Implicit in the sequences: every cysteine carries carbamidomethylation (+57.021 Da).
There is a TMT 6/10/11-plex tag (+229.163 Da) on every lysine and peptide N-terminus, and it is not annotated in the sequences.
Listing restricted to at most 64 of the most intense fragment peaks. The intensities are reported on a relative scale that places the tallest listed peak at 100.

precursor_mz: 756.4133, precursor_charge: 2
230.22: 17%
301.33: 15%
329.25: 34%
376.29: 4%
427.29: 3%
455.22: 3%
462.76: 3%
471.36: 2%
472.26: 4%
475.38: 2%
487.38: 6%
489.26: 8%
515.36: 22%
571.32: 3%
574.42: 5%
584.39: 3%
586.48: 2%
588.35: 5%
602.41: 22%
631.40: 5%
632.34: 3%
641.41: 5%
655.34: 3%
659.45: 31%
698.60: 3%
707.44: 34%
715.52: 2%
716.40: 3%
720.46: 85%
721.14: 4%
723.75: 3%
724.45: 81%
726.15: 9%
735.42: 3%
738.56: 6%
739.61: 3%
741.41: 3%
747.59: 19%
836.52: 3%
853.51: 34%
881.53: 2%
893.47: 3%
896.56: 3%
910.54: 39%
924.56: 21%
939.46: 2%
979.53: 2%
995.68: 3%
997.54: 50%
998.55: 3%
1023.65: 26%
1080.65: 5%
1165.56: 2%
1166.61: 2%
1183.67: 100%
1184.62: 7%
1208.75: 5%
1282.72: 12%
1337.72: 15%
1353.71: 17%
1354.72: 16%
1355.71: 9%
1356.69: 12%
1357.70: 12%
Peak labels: 489.26 = y4; 588.35 = y5 +V; 853.51 = y8 +PPA; 427.29 = y8++; 910.54 = y9 +G; 997.54 = y10 +S; 1183.67 = y11 +W; 329.25 = b1 +V; 515.36 = b2 +W; 602.41 = b3 +S; 924.56 = b7; 1023.65 = b8 +V; 1080.65 = b9 +G; 1208.75 = b10 +Q; 1337.72 = b11 +E; 471.36 = y4-H2O; 472.26 = y4-NH3; 571.32 = y5-NH3; 893.47 = y9-NH3; 979.53 = y10-H2O; 1165.56 = y11-H2O; 584.39 = b3-H2O; 301.33 = a1; 487.38 = a2; 574.42 = a3; 631.40 = a4; 896.56 = a7; 995.68 = a8; 659.45 = b4 or y6; 747.59 = prec-H2O++; 998.55 = y10 isotope; 1184.62 = y11 isotope
Potential peptides:
1) VWSGPPAVGQER [confident, 99%]
Elemental formula: C65[13C]4H107N18[15N]O19; Calculated monoisotopic mass: 1510.8095 Da; Share of listed intensity explained: 58%; Bond coverage: 9 of 11; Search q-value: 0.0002; Protein match: Rabenosyn-5 (RBSN, Q9H1K0); Residues: 599-610; Species: Homo sapiens; Residues the ladder does not order: P5-A7

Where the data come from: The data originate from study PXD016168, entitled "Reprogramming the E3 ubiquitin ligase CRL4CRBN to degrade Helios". Biological source: Homo sapiens. Sample conditions: run type: fraction series; strain: Jurkat; material: cells; health: T-cell acute lymphoblastic leukemia cell line; time: 4 hours; tmt channels: vehicle (DMSO) x3, ALV1 1 µM, ALV2 1 µM; fraction: 7. Proteins were subjected to digestion with trypsin. How were the spectra acquired? On Orbitrap Fusion Lumos, using CID. Low-resolution MS/MS; allow 0.5 m/z on fragment masses.